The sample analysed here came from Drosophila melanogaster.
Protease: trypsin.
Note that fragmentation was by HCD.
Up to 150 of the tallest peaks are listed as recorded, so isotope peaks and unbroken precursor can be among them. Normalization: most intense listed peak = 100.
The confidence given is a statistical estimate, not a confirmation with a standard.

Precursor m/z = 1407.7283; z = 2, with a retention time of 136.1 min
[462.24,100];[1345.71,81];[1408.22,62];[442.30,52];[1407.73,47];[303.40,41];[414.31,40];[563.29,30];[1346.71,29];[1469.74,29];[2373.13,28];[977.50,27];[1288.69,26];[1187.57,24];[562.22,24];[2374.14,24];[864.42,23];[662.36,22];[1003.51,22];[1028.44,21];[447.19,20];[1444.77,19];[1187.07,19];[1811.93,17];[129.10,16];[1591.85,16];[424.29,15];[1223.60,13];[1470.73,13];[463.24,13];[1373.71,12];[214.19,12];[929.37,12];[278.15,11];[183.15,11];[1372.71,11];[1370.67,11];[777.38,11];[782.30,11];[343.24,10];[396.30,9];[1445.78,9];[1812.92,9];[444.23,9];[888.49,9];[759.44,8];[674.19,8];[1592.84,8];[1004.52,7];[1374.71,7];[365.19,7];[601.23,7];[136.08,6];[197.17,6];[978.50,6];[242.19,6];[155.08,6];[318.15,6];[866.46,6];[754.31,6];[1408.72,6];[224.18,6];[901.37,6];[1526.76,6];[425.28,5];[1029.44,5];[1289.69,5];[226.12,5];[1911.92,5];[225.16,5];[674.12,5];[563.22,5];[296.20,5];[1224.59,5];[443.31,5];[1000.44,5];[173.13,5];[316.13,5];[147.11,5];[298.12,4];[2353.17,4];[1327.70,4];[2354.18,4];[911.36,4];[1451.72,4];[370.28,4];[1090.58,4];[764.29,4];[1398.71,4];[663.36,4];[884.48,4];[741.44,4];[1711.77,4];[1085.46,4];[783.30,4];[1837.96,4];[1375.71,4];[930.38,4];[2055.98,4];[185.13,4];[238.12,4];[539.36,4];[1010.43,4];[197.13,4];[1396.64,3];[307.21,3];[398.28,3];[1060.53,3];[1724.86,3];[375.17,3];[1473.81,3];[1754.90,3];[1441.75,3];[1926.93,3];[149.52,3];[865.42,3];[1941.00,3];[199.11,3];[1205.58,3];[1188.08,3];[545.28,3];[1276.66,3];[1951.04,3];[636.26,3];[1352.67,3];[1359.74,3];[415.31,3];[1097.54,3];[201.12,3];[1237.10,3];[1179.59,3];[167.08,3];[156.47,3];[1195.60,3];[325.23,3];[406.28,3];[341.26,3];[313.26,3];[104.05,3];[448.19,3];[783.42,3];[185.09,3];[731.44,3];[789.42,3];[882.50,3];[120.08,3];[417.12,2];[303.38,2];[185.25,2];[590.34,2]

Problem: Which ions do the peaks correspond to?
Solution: 104.05 imm M, 120.08 imm F, 129.10 y1-H2O, 136.08 imm Y, 147.11 y1, 155.08 internal PG, 167.08 internal PS-H2O, 173.13 internal TV-CO, 185.09 internal PS, 197.13 internal VP, 199.11 internal PT, 201.12 internal TV, 214.19 a2, 224.18 b2-H2O, 225.16 b2-NH3, 242.19 b2, 278.15 y2, 298.12 internal PSM-H2O, 316.13 internal PSM, 318.15 internal PGY, 325.23 b3-H2O, 343.24 b3, 365.19 y3, 414.31 a4, 415.31 a4 13C, 424.29 b4-H2O, 425.28 b4-NH3, 442.30 b4, 443.31 b4 13C, 444.23 y4-H2O, 447.19 internal PGYE, 448.19 internal PGYE 13C, 462.24 y4, 463.24 y4 13C, 539.36 b5, 545.28 y5-H2O, 562.22 internal PGYED, 563.22 internal PGYED 13C, 563.29 y5, 662.36 y6, 663.36 y6 13C, 731.44 a7, 741.44 b7-H2O, 759.44 b7, 777.38 y7, 864.42 y8, 865.42 y8 13C, 888.49 b8, 977.50 y9, 978.50 y9 13C, 1003.51 b9, 1004.52 b9 13C, 1060.53 b10, 1090.58 y10, 1187.07 y22++, 1187.57 y22++ 13C, 1188.08 y22++ 13C2, 1195.60 a11, 1205.58 b11-H2O, 1223.60 b11, 1288.69 y12, 1289.69 y12 13C, 1327.70 y13-H2O, 1345.71 y13, 1346.71 y13 13C, 1370.67 b12, 1398.71 p-H2O++, 1407.73 p++, 1408.22 p++ 13C, 1408.72 p++ 13C2, 1444.77 y14, 1445.78 y14 13C, 1451.72 b13-H2O, 1469.74 b13, 1470.73 b13 13C, 1526.76 b14, 1591.85 y15, 1592.84 y15 13C, 1724.86 b16, 1754.90 y16, 1811.93 y17, 1812.92 y17 13C, 1951.04 b18, 2373.13 y22, 2374.14 y22 13C

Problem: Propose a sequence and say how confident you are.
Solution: KITVPGYEDGYFVGPTILSDVTPSMK 99%

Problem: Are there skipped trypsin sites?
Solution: 1, namely after K1.

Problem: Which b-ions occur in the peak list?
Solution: b2, b3, b4, b5, b7, b8, b9, b10, b11, b12, b13, b14, b16 and b18.

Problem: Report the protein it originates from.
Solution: Probable methylmalonate-semialdehyde/malonate-semialdehyde dehydrogenase [acylating], mitochondrial (CG17896, Q7KW39), residues 373 to 398; number of other genes with the same peptide: 2.